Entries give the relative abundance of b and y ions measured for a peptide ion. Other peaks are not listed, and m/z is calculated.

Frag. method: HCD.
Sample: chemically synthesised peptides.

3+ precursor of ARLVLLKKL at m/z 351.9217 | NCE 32
(794.561 9) b7
(666.466 10) b6
(614.460 6) y5
(553.382 35) b5
(501.376 16) y4
(440.298 100) b4
(388.292 31) y3
(341.230 70) b3
(307.734 2) y5(2+)
(260.197 62) y2
(251.192 4) y4(2+)
(228.146 61) b2
(132.102 5) y1

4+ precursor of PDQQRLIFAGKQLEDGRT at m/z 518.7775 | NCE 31
(851.473 9) b7
(818.400 27) y7
(738.389 9) b6
(691.881 9) b12(2+)
(690.342 64) y6
(667.857 18) y12(2+)
(659.017 100) y17(3+)
(627.851 32) b11(2+)
(620.674 41) y16(3+)
(611.315 36) y11(2+)
(580.641 9) b15(3+)
(537.781 9) y10(2+)
(502.262 14) y9(2+)
(499.775 14) b8(2+)
(499.284 14) b13(3+)
(461.589 27) b12(3+)
(448.215 36) y4
(426.240 32) b7(2+)
(369.698 32) b6(2+)
(333.188 41) y3
(313.156 14) b5(2+)
(213.087 14) b2
(120.066 82) y1

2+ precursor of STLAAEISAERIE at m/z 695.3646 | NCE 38
(1201.642 12) y11
(1129.585 3) b11
(1088.558 63) y10
(1017.521 86) y9
(946.484 65) y8
(817.441 84) y7
(704.357 100) y6
(617.325 29) y5
(573.288 5) b6
(546.288 15) y4
(417.246 28) y3
(373.208 24) b4
(302.171 31) b3
(261.145 5) y2
(189.087 29) b2
(148.060 12) y1

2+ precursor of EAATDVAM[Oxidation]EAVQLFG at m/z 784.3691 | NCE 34
(1104.488 18) b11
(1005.419 50) b10
(934.382 45) b9
(805.340 27) b8
(658.304 15) b7
(587.267 27) b6
(488.199 10) b5
(336.192 11) y3
(272.124 10) b3
(223.108 100) y2
(201.087 21) b2

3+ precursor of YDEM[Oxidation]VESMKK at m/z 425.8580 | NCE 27
(868.427 11) y7
(721.391 28) y6
(654.244 9) b5
(622.323 39) y5
(556.752 100) y9(2+)
(555.176 22) b4
(499.238 21) y8(2+)
(493.280 51) y4
(434.717 17) y7(2+)
(408.140 10) b3
(406.248 9) y3
(361.199 1) y6(2+)
(279.098 19) b2
(275.208 11) y2
(247.144 7) y4(2+)
(147.113 18) y1

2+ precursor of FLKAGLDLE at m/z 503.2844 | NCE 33
(858.493 19) y8
(745.409 100) y7
(630.397 8) b6
(517.313 4) b5
(460.292 13) b4
(389.255 5) b3
(376.171 2) y3
(373.216 7) b7(2+)
(261.145 18) y2
(148.060 71) y1

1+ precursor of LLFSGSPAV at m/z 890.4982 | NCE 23
(777.414 1) y8
(773.419 26) b8
(702.382 5) b7
(664.330 32) y7
(605.329 100) b6
(518.297 5) b5
(517.262 21) y6
(461.276 6) b4
(430.230 7) y5
(374.244 4) b3
(373.208 18) y4
(286.176 65) y3
(227.175 3) b2

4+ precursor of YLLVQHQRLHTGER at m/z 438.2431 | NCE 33
(737.405 14) y12(2+)
(712.374 5) y6
(680.863 68) y11(2+)
(631.329 100) y10(2+)
(599.290 8) y5
(567.300 73) y9(2+)
(529.634 11) y13(3+)
(498.770 28) y8(2+)
(491.939 39) y12(3+)
(462.231 15) y4
(454.245 25) y11(3+)
(434.741 7) y7(2+)
(421.222 6) y10(3+)
(390.239 1) b3
(378.536 10) y9(3+)
(361.183 7) y3
(300.148 1) y5(2+)
(277.155 10) b2
(175.119 14) y1

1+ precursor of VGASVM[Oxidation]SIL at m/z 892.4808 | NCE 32
(761.386 28) b8
(736.391 100) y7
(578.322 30) y5
(561.270 25) b6
(479.253 89) y4
(414.235 34) b5
(315.166 57) b4
(228.134 26) b3

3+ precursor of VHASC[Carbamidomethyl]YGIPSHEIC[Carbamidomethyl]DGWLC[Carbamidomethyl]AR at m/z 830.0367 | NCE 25
(1600.699 7) y13
(1279.556 6) y10
(1150.513 11) y9
(1126.488 100) y19(2+)
(1090.969 30) y18(2+)
(1072.488 3) b10
(1047.453 8) y17(2+)
(1037.429 15) y8
(985.420 3) b17(2+)
(967.438 7) y16(2+)
(888.403 27) b8
(885.906 8) y15(2+)
(877.398 2) y7
(863.869 9) b15(2+)
(806.356 5) b14(2+)
(800.853 63) y13(2+)
(775.319 3) b7
(762.372 12) y6
(726.340 10) b13(2+)
(718.298 2) b6
(708.811 3) y11(2+)
(669.798 16) b12(2+)
(605.277 3) b11(2+)
(519.271 3) y4
(406.187 3) y3
(395.204 3) b4
(308.172 14) b3
(237.135 46) b2
(175.119 2) y1